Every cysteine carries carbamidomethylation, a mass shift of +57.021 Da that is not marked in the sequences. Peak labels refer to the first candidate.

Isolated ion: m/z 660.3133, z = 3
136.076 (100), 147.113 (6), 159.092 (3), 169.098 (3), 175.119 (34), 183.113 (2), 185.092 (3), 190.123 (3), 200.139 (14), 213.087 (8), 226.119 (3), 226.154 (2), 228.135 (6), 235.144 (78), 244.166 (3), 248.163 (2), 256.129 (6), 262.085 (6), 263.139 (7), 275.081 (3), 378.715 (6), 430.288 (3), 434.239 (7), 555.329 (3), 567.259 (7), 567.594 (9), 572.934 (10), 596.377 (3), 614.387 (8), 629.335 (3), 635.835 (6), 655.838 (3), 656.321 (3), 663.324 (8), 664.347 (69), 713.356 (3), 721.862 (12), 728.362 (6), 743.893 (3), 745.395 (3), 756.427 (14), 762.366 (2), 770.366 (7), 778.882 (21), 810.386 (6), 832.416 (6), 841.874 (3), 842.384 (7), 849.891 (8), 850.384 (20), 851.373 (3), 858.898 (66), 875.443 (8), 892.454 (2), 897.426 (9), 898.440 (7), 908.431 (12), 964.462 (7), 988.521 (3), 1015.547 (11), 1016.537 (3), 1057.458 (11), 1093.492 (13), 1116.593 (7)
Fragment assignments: imm(Y) at 136.076 | a2 at 235.144 | y11^2+ at 664.347 | y14^2+ at 858.898 | y1 at 175.119 | y13^2+ at 778.882 | y14-17^2+ at 850.384 | y12^2+ at 721.862 | y15^2+ at 908.431 | y14^3+ at 572.934 | y7-17 at 875.443 | y14-18^2+ at 849.891 | b2 at 263.139 | y13-17^2+ at 770.366 | y10^2+ at 635.835 | y6-17 at 728.362 | CN internal at 275.081 | y8-17 at 988.521 | y3 at 430.288 | y11-17^2+ at 655.838 | y6 at 745.395
Peptide: YVCNDGHQLFGEEVRR (0.99)
Modified residues: only the fixed ones
Molecular formula: C84H127N27O27S
Monoisotopic mass: 1977.9115 Da
Bonds covered: 9 of 15
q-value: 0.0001
Protein's organism: Dreissena polymorpha
Precursor neutral mass: 1977.918 Da

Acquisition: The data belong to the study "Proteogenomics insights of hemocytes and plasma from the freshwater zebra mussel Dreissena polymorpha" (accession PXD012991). This one is from Dreissena polymorpha. The peptides result from digestion with trypsin. Spectra from Q Exactive.